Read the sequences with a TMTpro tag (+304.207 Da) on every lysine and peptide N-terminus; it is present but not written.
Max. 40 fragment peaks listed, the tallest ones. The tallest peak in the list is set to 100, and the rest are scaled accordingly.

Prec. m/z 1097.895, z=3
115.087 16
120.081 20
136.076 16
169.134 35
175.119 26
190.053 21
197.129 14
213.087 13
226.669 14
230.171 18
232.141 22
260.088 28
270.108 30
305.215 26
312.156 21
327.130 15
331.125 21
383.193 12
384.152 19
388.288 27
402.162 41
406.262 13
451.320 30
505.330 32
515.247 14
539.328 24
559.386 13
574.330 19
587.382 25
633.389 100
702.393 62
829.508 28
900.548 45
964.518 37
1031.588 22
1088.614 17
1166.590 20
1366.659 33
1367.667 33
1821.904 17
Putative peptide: TVQPVAMGPDGLPVDASSVSN[+0.9840]NYIQTLGR
ID confidence: 90%
Alternatives: none close
Chemical formula: C136[13C]7H232N36[15N]2O48S
Bonds covered: 13 of 28
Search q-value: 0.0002
Source protein: Catenin delta-1 (CTNND1, O60716)
Stretches of unproven order: P4-V5, P9-L12, P13-V19, S20-N21, N22-I24, Q25-L27
Matched peaks: 136.076 = imm(Y) | 175.119 = y_1 | 232.141 = y_2 | 270.108 = internal GPD | 305.215 = intact tag | 312.156 = internal PVD | 327.130 = internal GPDG | 383.193 = internal PDGL | 406.262 = b_1 | 505.330 = b_2 | 574.330 = y_5 | 633.389 = b_3 | 829.508 = b_5 | 900.548 = b_6 | 964.518 = y_8 | 1031.588 = b_7 | 1088.614 = b_8 | 1166.590 = y_10 | 1821.904 = y_17

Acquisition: Sample source (organism): Homo sapiens. Recorded for this sample: strain: LNCaP; material: nuclear lysate. The digestion used trypsin. Note that the data were acquired on Orbitrap Exploris 480 with HCD fragmentation.